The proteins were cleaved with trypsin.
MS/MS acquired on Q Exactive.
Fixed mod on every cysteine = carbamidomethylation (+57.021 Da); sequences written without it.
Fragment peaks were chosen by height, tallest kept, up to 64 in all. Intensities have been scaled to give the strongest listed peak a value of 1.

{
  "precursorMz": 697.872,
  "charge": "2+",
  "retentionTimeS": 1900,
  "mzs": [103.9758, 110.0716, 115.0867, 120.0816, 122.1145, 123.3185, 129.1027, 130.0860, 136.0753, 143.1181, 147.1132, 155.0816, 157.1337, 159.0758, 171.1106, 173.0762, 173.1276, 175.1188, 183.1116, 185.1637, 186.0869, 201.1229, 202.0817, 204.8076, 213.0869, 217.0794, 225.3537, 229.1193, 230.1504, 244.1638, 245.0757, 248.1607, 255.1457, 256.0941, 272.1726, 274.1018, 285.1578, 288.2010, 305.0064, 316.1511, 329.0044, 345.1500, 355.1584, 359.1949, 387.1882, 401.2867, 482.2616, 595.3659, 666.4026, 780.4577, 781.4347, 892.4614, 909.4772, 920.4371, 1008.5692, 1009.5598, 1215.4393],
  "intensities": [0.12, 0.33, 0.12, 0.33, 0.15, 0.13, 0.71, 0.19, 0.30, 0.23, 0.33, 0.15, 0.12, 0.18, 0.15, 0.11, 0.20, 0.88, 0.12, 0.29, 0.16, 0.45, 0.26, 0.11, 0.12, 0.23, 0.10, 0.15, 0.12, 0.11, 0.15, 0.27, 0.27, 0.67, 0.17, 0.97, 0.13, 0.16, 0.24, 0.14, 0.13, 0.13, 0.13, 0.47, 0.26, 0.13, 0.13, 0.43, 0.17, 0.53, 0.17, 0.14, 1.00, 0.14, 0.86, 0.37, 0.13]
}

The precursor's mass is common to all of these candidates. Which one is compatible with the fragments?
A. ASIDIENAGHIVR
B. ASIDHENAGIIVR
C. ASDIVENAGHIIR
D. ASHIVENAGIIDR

ASDIVENAGHIIR, labeled C.

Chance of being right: 0.99
Labelled peaks:
| m/z | ion |
|---|---|
| 909.48 | y(8) |
| 274.10 | b(3) |
| 175.12 | y(1) |
| 1008.57 | y(9) |
| 256.09 | b(3)-H2O |
| 780.46 | y(7) |
| 201.12 | internal DI-CO |
| 595.37 | y(5) |
| 110.07 | imm. H |
| 387.19 | b(4) |
| 159.08 | b(2) |
| 666.40 | y(6) |
| 288.20 | y(2) |
| 186.09 | internal NA |
| 229.12 | internal DI |
| 892.46 | y(8)-NH3 |
| 316.15 | internal SDI |
| 401.29 | y(3) |